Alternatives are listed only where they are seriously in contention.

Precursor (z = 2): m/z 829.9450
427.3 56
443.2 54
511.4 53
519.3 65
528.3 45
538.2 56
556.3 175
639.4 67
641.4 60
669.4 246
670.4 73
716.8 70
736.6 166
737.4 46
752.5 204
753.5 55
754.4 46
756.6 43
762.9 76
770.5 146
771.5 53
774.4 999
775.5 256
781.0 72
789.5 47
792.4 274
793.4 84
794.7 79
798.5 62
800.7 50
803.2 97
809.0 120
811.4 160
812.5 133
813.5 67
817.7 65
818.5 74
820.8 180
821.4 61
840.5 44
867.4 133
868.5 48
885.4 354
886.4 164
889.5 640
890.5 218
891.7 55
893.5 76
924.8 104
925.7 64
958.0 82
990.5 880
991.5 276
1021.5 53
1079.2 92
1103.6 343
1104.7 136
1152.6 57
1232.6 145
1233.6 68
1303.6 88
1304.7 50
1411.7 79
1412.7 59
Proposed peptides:
1) ILEAELTDPSASAITK (0.99)
Modifications: none; Elemental formula: C72H123N17O27; Theoretical neutral mass: 1657.8774 Da; Error: -1.2 ppm; Share of listed intensity explained: 70%; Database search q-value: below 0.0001; Neutral mass: 1657.875 Da; Stretches of unproven order: I1-E3, P9-A11, S12-I14, T15-K16
Peak annotations:
427.3 56 b(4)
443.2 54 ?
511.4 53 ?
519.3 65 y(5)
528.3 45 a(5)
538.2 56 b(5)-H2O
556.3 175 b(5)
639.4 67 ?
641.4 60 a(6)
669.4 246 b(6)
670.4 73 b(6) iso1
716.8 70 ?
736.6 166 ?
737.4 46 ?
752.5 204 b(7)-H2O
753.5 55 b(7)-H2O iso1
754.4 46 ?
756.6 43 ?
762.9 76 ?
770.5 146 b(7)
771.5 53 b(7) iso1
774.4 999 y(8)
775.5 256 y(8) iso1
781.0 72 ?
789.5 47 ?
792.4 274 ?
793.4 84 ?
794.7 79 ?
798.5 62 ?
800.7 50 ?
803.2 97 ?
809.0 120 ?
811.4 160 ?
812.5 133 ?
813.5 67 ?
817.7 65 ?
818.5 74 ?
820.8 180 precursor-H2O(2+)
821.4 61 ?
840.5 44 ?
867.4 133 b(8)-H2O
868.5 48 ?
885.4 354 b(8)
886.4 164 b(8) iso1
889.5 640 y(9)
890.5 218 y(9) iso1
891.7 55 ?
893.5 76 ?
924.8 104 ?
925.7 64 ?
958.0 82 ?
990.5 880 y(10)
991.5 276 y(10) iso1
1021.5 53 ?
1079.2 92 ?
1103.6 343 y(11)
1104.7 136 y(11) iso1
1152.6 57 ?
1232.6 145 y(12)
1233.6 68 y(12) iso1
1303.6 88 y(13)
1304.7 50 y(13) iso1
1411.7 79 b(14)
1412.7 59 b(14) iso1

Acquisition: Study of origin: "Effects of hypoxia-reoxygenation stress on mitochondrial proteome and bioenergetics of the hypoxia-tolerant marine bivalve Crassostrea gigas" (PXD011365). Biological source: Magallana gigas. The enzyme used for digestion was trypsin. Fragment tolerance: 0.5 m/z.